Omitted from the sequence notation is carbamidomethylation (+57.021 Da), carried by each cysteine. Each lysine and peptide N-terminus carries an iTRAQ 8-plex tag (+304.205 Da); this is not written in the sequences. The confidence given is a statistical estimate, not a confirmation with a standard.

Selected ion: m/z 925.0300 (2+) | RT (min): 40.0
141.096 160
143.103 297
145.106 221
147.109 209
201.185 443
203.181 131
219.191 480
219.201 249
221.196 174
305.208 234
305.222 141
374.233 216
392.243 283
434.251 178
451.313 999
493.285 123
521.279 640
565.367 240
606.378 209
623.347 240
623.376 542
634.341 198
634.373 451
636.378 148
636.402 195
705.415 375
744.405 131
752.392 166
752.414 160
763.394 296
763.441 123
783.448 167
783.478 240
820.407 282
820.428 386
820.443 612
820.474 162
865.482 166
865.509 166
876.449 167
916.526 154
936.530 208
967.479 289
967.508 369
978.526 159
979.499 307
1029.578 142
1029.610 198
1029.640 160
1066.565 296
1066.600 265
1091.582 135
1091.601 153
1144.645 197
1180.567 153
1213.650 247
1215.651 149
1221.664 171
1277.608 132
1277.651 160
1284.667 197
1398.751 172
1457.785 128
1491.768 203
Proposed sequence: SELADFVFANK
Certainty: 0.99
Elemental formula: C71[13C]14H133N19[15N]2O24; Mass error: +11.4 ppm; Intensity explained: 40%; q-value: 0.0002; Measured neutral mass: 1848.045 Da
Peaks accounted for: 451.313 -> y1, 565.367 -> y2, 636.402 -> y3, 783.478 -> y4, 1029.610 -> y6, 1144.645 -> y7, 1215.651 -> y8, 1457.785 -> y10, 392.243 -> b1, 521.279 -> b2, 634.373 -> b3, 705.415 -> b4, 820.443 -> b5, 967.508 -> b6, 1066.565 -> b7, 1213.650 -> b8, 1284.667 -> b9, 865.509 -> y5-NH3, 493.285 -> a2, 606.378 -> a3

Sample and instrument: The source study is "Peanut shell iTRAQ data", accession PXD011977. Origin (species): Arachis hypogaea. The sample: run type: fraction series; material: shell; extract: high-pH reversed-phase peptide fraction; itraq channels: mixed treatment conditions. Enzyme: trypsin. The mass spectrometer used for acquisition was TripleTOF 5600.